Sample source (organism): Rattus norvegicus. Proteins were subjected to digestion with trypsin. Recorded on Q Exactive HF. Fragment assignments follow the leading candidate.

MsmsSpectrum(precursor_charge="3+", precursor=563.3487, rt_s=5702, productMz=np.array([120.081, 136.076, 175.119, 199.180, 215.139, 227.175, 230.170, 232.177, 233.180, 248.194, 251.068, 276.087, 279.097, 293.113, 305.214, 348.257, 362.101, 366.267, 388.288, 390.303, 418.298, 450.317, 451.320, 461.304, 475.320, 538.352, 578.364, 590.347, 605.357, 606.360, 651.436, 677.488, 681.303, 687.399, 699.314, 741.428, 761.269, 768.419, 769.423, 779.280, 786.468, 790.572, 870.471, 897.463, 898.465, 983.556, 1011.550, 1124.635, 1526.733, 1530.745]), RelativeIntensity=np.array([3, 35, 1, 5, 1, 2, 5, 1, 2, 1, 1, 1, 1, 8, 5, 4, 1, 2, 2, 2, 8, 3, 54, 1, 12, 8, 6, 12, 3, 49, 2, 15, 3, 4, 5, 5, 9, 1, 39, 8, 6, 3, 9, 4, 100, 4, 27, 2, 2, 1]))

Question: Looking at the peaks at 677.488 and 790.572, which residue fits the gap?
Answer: It works out to 113.084, which fits leucine or isoleucine (L/I) (residue mass 113.084).

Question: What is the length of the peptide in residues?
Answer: Length: 9 residues.

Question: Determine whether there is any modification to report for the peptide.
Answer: Yes, the following: a TMTpro tag on the N-terminus and a TMTpro tag on K9.

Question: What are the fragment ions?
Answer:
451.320 y1
677.488 y3
790.572 y4
418.298 b1
475.320 b2
606.360 b3
769.423 b4
898.465 b5
1011.550 b6
1124.635 b7
390.303 a1
578.364 a3
741.428 a4
870.471 a5
983.556 a6
199.180 internal-LL-CO
227.175 internal-LL
293.113 internal-YE
136.076 immonium Y
305.214 intact tag

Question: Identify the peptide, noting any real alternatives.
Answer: (+304.21)-LGMYELLLK(+304.21) (confident, 99%)